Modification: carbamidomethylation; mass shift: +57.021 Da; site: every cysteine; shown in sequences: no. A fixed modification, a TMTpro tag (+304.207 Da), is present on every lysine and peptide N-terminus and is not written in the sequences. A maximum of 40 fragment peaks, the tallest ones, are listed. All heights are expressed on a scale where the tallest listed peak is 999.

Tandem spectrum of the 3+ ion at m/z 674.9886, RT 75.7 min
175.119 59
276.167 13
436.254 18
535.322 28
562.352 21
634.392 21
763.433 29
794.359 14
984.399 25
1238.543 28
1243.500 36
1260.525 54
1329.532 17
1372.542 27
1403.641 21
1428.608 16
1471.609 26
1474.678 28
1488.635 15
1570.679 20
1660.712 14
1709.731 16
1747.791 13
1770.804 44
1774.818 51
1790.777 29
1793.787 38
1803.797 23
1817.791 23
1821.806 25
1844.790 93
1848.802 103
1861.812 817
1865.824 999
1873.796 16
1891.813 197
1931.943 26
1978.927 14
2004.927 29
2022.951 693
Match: MVVECVMNNAICTR and a sodium ion in place of a proton (+21.982 Da), position not fixed by the fragments 40%
Neutral mass: 2021.944 Da
What each peak is:
y(1)	175.119
y(2)	276.167
b(1)	436.254
b(2)	535.322
b(3)	634.392
y(13)++	794.359
y(10)	1238.543
y(11)-NH3	1372.542
b(9)	1403.641
y(12)-NH3	1471.609
b(10)	1474.678
y(12)	1488.635
y(13)-NH3	1570.679
b(12)	1747.791
precursor	2022.951

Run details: This sample is of Rattus norvegicus origin. The sample: material: hippocampus; time: aged (70 weeks old at start); tmt mix: ethanol gavage and water gavage rats; fraction: 11. Enzyme used for proteolysis: trypsin. MS used: Q Exactive HF.